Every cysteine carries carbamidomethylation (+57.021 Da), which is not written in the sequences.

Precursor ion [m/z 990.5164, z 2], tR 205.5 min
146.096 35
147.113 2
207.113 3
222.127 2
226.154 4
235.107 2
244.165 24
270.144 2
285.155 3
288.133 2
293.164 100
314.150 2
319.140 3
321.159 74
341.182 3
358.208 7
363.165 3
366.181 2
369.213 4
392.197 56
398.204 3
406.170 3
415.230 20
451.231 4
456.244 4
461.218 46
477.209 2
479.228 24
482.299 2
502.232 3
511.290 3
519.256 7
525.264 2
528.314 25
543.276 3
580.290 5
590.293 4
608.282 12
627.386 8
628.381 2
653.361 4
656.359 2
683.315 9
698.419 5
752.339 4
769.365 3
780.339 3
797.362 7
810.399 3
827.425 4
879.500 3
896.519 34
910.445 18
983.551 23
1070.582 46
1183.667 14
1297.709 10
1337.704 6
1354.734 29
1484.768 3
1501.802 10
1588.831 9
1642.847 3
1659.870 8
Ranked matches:
1. [Delta:H(2)C(2)]-FFASFGNLSSPTAVLGNPK (90%)
Calculated mass: 1979.0153 Da
Share of listed intensity explained: 93%
Cleavages seen: 16 of 18
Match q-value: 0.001
Neutral mass: 1979.018 Da
Peak assignments: y1 at 147.113, y2 at 244.165, y3 at 358.208, y4 at 415.230, y5 at 528.314, y6 at 627.386, y7 at 698.419, y9 at 896.519, y10 at 983.551, y11 at 1070.582, y12 at 1183.667, y13 at 1297.709, y14 at 1354.734, y15 at 1501.802, y16 at 1588.831, y17 at 1659.870, b2 at 321.159, b3 at 392.197, b4 at 479.228, b6 at 683.315, b7 at 797.362, b8 at 910.445, y2-H2O at 226.154, y3-NH3 at 341.182, y4-NH3 at 398.204, y5-NH3 at 511.290, y9-NH3 at 879.500, y14-NH3 at 1337.704, y15-NH3 at 1484.768, y17-NH3 at 1642.847, b4-H2O at 461.218, b5-H2O at 608.282, b7-NH3 at 780.339, a1 at 146.096, a2 at 293.164, a4 at 451.231, a7 at 769.365, int(SF-CO) at 207.113, int(SF) at 235.107, int(PTA) at 270.144, int(GNL) at 285.155, int(FGN) at 319.140, int(ASFG) at 363.165, int(PTAV) at 369.213, int(SFGN) at 406.170, int(PTAVL) at 482.299

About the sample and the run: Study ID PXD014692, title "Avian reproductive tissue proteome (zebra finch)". Biological source: Taeniopygia guttata. Recorded for this sample: run type: fraction series; extract: RIPA buffer protein extract, SDS-PAGE in-gel tryptic digest. Proteolytic enzyme: trypsin. Mass spectrometer Q Exactive, fragmentation HCD.